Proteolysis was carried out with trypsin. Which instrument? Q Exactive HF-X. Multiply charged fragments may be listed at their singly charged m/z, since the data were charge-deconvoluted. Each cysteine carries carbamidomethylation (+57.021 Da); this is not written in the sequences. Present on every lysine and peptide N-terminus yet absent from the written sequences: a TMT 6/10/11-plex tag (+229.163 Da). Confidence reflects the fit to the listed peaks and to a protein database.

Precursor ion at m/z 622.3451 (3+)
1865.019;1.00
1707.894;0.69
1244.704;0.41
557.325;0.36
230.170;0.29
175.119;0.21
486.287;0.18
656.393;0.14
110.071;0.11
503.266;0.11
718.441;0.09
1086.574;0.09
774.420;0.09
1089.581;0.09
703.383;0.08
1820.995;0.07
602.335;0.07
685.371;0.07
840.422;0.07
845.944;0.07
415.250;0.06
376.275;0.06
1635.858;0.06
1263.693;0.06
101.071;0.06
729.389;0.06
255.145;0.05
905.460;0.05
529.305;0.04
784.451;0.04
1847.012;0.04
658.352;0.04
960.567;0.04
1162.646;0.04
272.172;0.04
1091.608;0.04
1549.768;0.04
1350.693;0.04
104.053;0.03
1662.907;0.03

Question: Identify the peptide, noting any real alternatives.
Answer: GSEVTAMLEKGER, 99%

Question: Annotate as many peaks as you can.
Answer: 104.053: imm M | 175.119: y1 | 230.170: whole tag | 503.266: b3 | 602.335: b4 | 685.371: b5-H2O | 703.383: b5 | 718.441: y4 | 774.420: b6 | 905.460: b7 | 960.567: y6 | 1091.608: y7 | 1162.646: y8 | 1263.693: y9 | 1865.019: p

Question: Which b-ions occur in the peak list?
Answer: b3, b4, b5, b6 and b7.